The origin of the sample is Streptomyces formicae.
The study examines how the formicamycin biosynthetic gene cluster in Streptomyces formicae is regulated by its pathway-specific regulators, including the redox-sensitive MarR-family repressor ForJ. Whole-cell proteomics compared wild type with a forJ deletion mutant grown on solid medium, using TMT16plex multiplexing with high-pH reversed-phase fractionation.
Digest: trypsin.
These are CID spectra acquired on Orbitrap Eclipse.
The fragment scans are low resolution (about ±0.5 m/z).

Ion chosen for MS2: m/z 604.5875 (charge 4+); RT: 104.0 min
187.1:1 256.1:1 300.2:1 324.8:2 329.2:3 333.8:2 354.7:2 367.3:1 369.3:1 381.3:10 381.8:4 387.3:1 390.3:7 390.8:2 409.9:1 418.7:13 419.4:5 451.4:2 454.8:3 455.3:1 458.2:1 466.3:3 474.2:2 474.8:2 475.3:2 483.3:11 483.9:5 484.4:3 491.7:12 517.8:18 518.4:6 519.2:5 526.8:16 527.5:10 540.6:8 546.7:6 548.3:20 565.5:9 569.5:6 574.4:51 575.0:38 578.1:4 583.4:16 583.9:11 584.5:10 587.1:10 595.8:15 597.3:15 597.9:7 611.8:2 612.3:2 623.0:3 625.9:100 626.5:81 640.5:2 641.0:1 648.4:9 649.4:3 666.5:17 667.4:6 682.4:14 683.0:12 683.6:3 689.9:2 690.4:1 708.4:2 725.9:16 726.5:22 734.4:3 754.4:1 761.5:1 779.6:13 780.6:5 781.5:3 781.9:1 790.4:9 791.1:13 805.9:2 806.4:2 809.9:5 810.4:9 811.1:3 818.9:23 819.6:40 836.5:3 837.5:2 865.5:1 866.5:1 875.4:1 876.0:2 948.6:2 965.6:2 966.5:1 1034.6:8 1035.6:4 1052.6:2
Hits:
1. (+304.21)-LFTLGESLGGVESLIEHPGR (0.99)
Formula: C102[13C]7H176N26[15N]2O33 | Intensity explained: 21% | Backbone bonds with an ion: 7 of 19 | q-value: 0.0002 | Precursor neutral mass: 2414.321 Da | Order taken from the database: L1-F2, G5-S7, G10-H17, P18-R20
Interpreted peaks:
- y3, 329.2
- y11(2+), 597.3
- y12(2+), 625.9
- y13(2+), 682.4
- b2, 565.5
- b3, 666.5
- b4, 779.6
- b3 isotope, 667.4
- b4 isotope, 780.6